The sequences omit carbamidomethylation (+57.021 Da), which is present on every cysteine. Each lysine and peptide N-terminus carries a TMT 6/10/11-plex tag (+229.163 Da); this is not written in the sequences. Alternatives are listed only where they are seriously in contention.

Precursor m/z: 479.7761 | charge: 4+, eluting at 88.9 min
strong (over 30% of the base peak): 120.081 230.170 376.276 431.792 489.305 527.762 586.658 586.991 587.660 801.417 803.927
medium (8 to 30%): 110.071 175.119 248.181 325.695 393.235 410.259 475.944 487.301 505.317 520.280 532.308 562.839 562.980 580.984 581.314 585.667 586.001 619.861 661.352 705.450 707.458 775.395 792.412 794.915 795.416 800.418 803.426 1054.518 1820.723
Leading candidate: YRENFDKEK (secure, 99%)
Mods: only the fixed ones
Molecular formula: C78[13C]12H141N18[15N]3O24
Theoretical neutral mass: 1915.0772 Da
Explained intensity: 46%
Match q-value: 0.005
Observed mass: 1915.075 Da
Order not fixed by the main ion series: R2-E3
Matched peaks: F immonium 120.081; tag ion 230.170; y1 376.276; b1 393.235; y3^2+ 431.792; y2-18 487.301; y4^2+ 489.305; y2 505.317; b6^2+ 527.762; b2-17 532.308; y5^2+ 562.839; y6^2+ 619.861; b3-17 661.352; b4-17 775.395; b4 792.412; b6 1054.518

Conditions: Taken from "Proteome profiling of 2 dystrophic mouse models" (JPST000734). This sample is of Mus musculus origin. The protease used was trypsin. The fragmentation method was HCD, and the measurements were made on Q Exactive.